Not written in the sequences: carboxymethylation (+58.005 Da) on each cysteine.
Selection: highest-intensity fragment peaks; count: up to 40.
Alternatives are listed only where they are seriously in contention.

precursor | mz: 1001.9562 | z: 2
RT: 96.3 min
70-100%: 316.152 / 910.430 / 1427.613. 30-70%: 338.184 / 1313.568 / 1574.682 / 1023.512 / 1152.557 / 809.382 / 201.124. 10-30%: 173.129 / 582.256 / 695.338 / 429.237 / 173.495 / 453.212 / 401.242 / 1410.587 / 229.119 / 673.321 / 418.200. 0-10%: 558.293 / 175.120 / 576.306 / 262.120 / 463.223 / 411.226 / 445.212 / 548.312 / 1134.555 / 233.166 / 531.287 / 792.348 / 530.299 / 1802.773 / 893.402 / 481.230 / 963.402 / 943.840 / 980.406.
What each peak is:
ion	m/z
a2	173.129
y1	175.120
b2	201.124
internal LD	229.119
internal FN	262.120
b3	316.152
y2	338.184
a4	401.242
b4-H2O	411.226
b4	429.237
y3	453.212
a5	548.312
b5-H2O	558.293
b5	576.306
y4	582.256
b6-NH3	673.321
y5	695.338
y6-NH3	792.348
y6	809.382
y7-NH3	893.402
y7	910.430
b8	980.406
y8	1023.512
y9-H2O	1134.555
y9	1152.557
y10	1313.568
y11-NH3	1410.587
y11	1427.613
y12	1574.682
Top hit: SLDLFNCEITNLEDYR (0.99)
Elemental formula: C86H131N21O32S | Mass error: -0.6 ppm | Share of listed intensity explained: 92% | Bond coverage: 14 of 15 | From protein: Acidic leucine-rich nuclear phosphoprotein 32 family member E (Anp32e, P97822) | Position in protein: 117-132 | Species: Mus musculus | Stretches of unproven order: S1-L2

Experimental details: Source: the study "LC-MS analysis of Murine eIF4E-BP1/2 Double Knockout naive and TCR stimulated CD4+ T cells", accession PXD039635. Species sampled: Mus musculus. Sample conditions: material: CD4+ T cells. enzyme=trypsin. Which instrument? Orbitrap Fusion.